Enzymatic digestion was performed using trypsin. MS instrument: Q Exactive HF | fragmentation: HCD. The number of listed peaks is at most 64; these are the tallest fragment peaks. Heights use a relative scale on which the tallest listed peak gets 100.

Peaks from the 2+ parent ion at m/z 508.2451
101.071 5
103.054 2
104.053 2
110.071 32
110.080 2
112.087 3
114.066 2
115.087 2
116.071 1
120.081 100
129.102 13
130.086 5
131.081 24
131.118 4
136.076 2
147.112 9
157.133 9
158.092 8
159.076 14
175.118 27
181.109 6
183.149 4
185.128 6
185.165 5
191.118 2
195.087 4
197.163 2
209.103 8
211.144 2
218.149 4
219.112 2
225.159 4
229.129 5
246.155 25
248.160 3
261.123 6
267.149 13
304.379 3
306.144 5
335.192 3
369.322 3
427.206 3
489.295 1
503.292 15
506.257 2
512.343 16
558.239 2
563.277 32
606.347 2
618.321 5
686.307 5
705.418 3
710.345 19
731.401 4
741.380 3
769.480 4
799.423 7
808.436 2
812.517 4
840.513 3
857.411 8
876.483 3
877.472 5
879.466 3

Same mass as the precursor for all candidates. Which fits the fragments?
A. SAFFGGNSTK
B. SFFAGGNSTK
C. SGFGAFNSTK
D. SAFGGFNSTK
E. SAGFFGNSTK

(A)
Matched b and y ion counts: 9 for A, 5 for B, 3 for C, 7 for D and 6 for E.

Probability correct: 99%
Assignments: 147.112 = y1 | 248.160 = y2 | 335.192 = y3 | 506.257 = y5 | 563.277 = y6 | 710.345 = y7 | 857.411 = y8 | 159.076 = b2 | 306.144 = b3 | 129.102 = y1-H2O | 130.086 = y1-NH3 | 131.081 = a2 | 191.118 = internal-AF-CO | 219.112 = internal-AF | 120.081 = imm(F)